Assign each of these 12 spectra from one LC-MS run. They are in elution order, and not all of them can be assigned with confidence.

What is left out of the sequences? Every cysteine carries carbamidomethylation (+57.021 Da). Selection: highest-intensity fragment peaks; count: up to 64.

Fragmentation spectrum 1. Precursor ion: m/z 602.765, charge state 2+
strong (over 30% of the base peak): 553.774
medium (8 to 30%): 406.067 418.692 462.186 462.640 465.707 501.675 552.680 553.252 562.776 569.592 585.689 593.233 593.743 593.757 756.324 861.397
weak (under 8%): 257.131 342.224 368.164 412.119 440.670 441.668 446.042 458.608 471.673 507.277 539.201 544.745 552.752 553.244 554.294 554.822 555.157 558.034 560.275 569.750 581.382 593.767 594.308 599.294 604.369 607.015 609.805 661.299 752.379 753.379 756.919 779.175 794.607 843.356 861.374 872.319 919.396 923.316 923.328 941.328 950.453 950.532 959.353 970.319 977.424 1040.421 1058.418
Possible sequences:
* RES[+79.9663]ASSSSSVK (probable)
* RESAS[+79.9663]SSSSVK (unlikely)
Localization is not certain.
Ion assignments under the best match: 507.28 is y5 | 553.77 is prec-H3PO4++ | 593.76 is prec-H2O++ | 594.31 is y6 | 752.38 is y8 | 861.37 is b9-H3PO4 | 872.32 is b8 | 941.33 is b9-H2O | 950.45 is y10-H3PO4 | 959.35 is b9 | 1040.42 is b10-H2O | 1058.42 is b10

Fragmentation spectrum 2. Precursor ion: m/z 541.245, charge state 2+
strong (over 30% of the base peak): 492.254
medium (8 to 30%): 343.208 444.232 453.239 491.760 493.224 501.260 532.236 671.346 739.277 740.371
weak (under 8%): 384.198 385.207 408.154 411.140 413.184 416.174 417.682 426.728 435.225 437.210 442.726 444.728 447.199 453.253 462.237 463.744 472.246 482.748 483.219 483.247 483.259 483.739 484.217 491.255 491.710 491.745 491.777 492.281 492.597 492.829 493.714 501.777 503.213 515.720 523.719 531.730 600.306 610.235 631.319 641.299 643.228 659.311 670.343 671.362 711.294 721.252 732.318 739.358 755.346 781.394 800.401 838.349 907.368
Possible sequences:
* SRS[+79.9663]AQEPAR (probable)
Ion assignments: 343.21 is y3 | 384.20 is b4-H3PO4 | 411.14 is b3 | 472.25 is y4 | 492.25 is prec-H3PO4++ | 532.24 is prec-H2O++ | 600.31 is y5 | 610.24 is b5 | 641.30 is b6-H3PO4 | 671.35 is y6 | 721.25 is b6-H2O | 739.28 is b6 | 740.37 is y7-H3PO4 | 838.35 is y7 | 907.37 is b8

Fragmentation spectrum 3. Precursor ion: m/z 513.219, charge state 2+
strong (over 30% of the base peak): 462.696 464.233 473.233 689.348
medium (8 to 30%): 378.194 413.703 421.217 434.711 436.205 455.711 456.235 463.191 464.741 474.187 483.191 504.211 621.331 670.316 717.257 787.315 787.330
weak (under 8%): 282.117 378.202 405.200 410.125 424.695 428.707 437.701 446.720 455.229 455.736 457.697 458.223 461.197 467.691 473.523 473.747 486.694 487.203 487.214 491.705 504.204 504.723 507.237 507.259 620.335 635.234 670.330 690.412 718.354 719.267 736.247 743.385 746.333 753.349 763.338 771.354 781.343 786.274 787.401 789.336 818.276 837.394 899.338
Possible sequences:
* THS[+79.9663]IESSGK (confident)
Ion assignments: 378.20 is y4 | 413.70 is y8-H3PO4++ | 421.22 is b4-H3PO4 | 462.70 is y8++ | 464.23 is prec-H3PO4++ | 504.21 is prec-H2O++ | 507.24 is y5 | 620.34 is y6 | 689.35 is y7-H3PO4 | 717.26 is b6-H2O | 781.34 is b8-H3PO4 | 787.33 is y7

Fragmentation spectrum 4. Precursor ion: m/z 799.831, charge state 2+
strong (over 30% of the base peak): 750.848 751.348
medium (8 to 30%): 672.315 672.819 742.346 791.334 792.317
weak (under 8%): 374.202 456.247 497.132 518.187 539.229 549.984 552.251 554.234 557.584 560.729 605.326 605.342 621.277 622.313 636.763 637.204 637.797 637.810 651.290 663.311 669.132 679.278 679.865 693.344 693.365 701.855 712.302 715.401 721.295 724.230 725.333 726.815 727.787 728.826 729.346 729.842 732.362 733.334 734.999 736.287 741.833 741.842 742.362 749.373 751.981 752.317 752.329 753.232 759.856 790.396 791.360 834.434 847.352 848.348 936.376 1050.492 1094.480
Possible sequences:
* HSQAQS[+79.9663]KPTT[+79.9663]PEK (likely)
* HSQAQS[+79.9663]KPT[+79.9663]TPEK (unlikely)
Localization is not certain.
Ion assignments under the best match: 456.25 is y4-H3PO4 | 552.25 is b5 | 621.28 is b6-H3PO4 | 679.28 is y11-NH3++ | 749.37 is b7-H3PO4 | 750.85 is prec-H3PO4++ | 751.35 is prec-H3PO4++ isotope | 752.32 is y6 | 791.33 is prec-NH3++ | 847.35 is b7

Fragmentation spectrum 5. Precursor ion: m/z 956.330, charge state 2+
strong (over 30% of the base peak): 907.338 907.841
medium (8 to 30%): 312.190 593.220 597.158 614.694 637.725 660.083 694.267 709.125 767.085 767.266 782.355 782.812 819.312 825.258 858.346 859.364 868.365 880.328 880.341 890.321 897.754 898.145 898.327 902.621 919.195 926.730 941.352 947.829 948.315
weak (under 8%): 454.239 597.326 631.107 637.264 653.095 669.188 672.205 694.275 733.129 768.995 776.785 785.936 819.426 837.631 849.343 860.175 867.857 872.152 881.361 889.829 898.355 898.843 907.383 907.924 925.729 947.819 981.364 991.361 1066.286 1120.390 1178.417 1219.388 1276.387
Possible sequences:
* YVDEENS[+79.9663]DGETS[+79.9663]NHR (probable)
* YVDEENS[+79.9663]DGET[+79.9663]SNHR (unlikely)
Localization is not certain.
Ion assignments under the best match: 593.22 is y4 | 694.27 is y5 | 782.36 is y7-H3PO4 | 819.31 is b7-H3PO4 | 825.26 is y13++ | 880.33 is y7 | 907.34 is prec-H3PO4++ | 907.84 is prec-H3PO4++ isotope | 947.82 is prec-NH3++ | 948.32 is prec-NH3++ isotope | 991.36 is b9-H3PO4 | 1120.39 is b10-H3PO4 | 1178.42 is y10-H3PO4 | 1276.39 is y10

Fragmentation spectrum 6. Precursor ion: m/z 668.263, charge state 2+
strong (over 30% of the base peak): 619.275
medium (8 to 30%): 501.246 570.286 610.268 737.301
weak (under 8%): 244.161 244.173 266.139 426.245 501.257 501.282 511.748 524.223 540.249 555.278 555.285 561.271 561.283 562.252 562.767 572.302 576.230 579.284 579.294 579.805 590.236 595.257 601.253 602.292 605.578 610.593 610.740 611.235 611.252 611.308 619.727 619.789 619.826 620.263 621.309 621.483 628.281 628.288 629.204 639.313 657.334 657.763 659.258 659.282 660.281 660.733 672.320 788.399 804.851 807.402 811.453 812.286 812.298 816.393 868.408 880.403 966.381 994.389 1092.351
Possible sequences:
* RS[+79.9663]LSGSS[+79.9663]PCPK (possible)
* RSLS[+79.9663]GSS[+79.9663]PCPK (unlikely)
Localization is not certain.
Ion assignments under the best match: 244.16 is y2 | 426.25 is b4-H3PO4 | 501.25 is y4 | 524.22 is b4 | 570.29 is b6-H3PO4 | 619.28 is prec-H3PO4++ | 659.26 is prec-H2O++ | 737.30 is b7-H3PO4 | 812.30 is y7 | 994.39 is b9-H3PO4 | 1092.35 is b9

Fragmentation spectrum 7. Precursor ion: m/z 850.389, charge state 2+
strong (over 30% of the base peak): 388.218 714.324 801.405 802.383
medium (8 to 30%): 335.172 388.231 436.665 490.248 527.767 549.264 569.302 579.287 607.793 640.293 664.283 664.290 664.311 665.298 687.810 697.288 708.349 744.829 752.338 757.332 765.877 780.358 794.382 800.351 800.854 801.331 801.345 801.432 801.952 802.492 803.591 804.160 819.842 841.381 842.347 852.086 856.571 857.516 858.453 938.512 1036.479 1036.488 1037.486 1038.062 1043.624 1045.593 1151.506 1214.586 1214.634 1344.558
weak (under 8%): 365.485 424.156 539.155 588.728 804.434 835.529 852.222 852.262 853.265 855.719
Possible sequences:
* VSSQFDPNKQT[+79.9663]PSGK (probable)
Ion assignments: 388.22 is y4 | 549.26 is b5 | 607.79 is b11-H3PO4++ | 664.29 is b6 | 697.29 is y6 | 708.35 is y13-H3PO4++ | 757.33 is y13++ | 800.85 is y14++ | 841.38 is prec-H2O++ | 1036.48 is y9 | 1151.51 is y10

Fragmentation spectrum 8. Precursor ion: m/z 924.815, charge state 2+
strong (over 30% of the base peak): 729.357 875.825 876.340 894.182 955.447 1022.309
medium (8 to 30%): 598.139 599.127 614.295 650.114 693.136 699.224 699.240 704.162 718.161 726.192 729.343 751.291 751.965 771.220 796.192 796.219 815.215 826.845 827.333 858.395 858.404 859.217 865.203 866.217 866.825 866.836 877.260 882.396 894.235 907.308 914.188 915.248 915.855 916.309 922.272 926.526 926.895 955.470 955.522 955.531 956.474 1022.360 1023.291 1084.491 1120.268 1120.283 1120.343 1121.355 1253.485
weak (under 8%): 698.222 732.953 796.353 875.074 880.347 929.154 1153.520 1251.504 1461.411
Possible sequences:
* AEDS[+79.9663]DS[+79.9663]EPEPEDNVR (probable)
Ion assignments: 598.14 is b5 | 614.30 is y5-H2O | 729.36 is y6 | 858.40 is y7 | 875.83 is prec-H3PO4++ | 894.18 is b7 | 916.31 is prec-NH3++ | 955.45 is y8 | 1022.31 is b9-H3PO4 | 1084.49 is y9 | 1120.27 is b9 | 1153.52 is y10-H3PO4 | 1461.41 is b12

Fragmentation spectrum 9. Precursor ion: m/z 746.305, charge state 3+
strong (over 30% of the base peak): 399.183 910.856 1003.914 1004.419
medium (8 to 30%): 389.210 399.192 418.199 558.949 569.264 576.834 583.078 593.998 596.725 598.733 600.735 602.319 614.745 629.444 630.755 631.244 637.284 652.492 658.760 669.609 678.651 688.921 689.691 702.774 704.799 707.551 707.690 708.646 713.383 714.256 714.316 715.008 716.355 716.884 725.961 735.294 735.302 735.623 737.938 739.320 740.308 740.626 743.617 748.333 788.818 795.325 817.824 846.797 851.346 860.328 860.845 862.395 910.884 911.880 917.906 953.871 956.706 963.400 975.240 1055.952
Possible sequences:
* TESVTSGPMSPEGS[+79.9663]PSKS[+79.9663]PSK (unlikely)
* TESVTSGPMSPEGSPS[+79.9663]KS[+79.9663]PSK (unlikely)
* TESVTSGPMSPEGS[+79.9663]PS[+79.9663]KSPSK (unlikely)
* TESVTSGPMSPEGSPSKS[+79.9663]PS[+79.9663]K (unlikely)
Localization is not certain.
Ion assignments under the best match: 399.18 is b4-H2O | 630.76 is y11++ | 669.61 is y19+++ | 739.32 is y14-H3PO4++ | 740.31 is prec-H2O+++ | 740.63 is prec-NH3+++ | 851.35 is y16-H2O++ | 860.33 is y16++ | 910.86 is y17++ | 953.87 is b18++ | 1003.91 is y19++ | 1004.42 is y19++ isotope

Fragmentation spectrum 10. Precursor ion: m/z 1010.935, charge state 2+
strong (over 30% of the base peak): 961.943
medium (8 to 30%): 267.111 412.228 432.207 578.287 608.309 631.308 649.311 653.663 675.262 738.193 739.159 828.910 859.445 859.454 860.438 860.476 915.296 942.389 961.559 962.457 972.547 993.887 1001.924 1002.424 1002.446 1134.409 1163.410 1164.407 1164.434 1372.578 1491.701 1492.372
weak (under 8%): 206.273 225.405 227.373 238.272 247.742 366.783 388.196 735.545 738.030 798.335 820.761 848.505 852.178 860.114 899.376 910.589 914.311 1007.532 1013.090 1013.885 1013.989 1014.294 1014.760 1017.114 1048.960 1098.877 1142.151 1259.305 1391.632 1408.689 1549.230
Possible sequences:
* HEEQS[+79.9663]NEDIPIAEQSSK (probable)
Ion assignments: 267.11 is b2 | 432.21 is y4-NH3 | 578.29 is y5 | 631.31 is y6-H2O | 649.31 is y6 | 828.91 is y15-H3PO4++ | 859.45 is y8 | 942.39 is y16++ | 961.94 is prec-H3PO4++ | 972.55 is y9 | 1001.92 is prec-H2O++ | 1002.42 is prec-NH3++

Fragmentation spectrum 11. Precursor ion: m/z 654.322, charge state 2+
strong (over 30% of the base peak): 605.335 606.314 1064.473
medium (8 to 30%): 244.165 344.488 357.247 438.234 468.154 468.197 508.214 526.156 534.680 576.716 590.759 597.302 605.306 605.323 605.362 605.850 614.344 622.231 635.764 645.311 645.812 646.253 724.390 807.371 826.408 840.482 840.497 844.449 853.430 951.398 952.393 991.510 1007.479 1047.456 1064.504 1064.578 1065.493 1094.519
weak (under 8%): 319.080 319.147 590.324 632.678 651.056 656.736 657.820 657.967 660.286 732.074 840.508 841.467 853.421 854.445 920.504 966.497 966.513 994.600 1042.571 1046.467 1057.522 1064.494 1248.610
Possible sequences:
* RGSS[+79.9663]PGSLEIPK (probable)
* RGS[+79.9663]SPGSLEIPK (unlikely)
Localization is not certain.
Ion assignments under the best match: 244.17 is y2 | 357.25 is y3 | 468.15 is b4 | 605.34 is prec-H3PO4++ | 622.23 is b6 | 645.31 is prec-H2O++ | 645.81 is prec-NH3++ | 840.48 is y8 | 853.42 is b9-H3PO4 | 951.40 is b9 | 952.39 is b9 isotope | 966.50 is b10-H3PO4 | 1007.48 is y9 | 1046.47 is b10-H2O | 1047.46 is b10-NH3 | 1064.47 is b10 | 1094.52 is y10

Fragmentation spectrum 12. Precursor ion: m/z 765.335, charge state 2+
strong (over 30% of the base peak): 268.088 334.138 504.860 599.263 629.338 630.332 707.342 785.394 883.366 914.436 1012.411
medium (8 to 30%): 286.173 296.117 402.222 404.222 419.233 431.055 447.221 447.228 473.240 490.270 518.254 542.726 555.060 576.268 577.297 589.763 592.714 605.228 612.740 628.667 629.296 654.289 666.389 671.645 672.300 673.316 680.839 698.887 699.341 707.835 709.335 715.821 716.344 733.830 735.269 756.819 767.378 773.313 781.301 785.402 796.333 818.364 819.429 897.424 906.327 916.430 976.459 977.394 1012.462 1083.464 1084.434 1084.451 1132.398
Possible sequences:
* EGFLAESS[+79.9663]PQTQR (confident)
Ion assignments: 334.14 is b3 | 404.22 is y3 | 447.22 is b4 | 518.25 is b5 | 589.76 is y10-H2O++ | 629.30 is b6-H2O | 629.34 is y5 | 672.30 is y11++ | 716.34 is prec-H3PO4++ | 756.82 is prec-NH3++ | 785.39 is y7-H3PO4 | 796.33 is y6 | 883.37 is y7 | 914.44 is y8-H3PO4 | 1012.41 is y8

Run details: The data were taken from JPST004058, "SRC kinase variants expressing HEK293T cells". Material from Homo sapiens was analysed. The sample: strain: HEK293T; material: cell lysate; extract: TiO2 phosphopeptide enrichment; genotype: GFP only (control). Proteolysis was carried out with trypsin.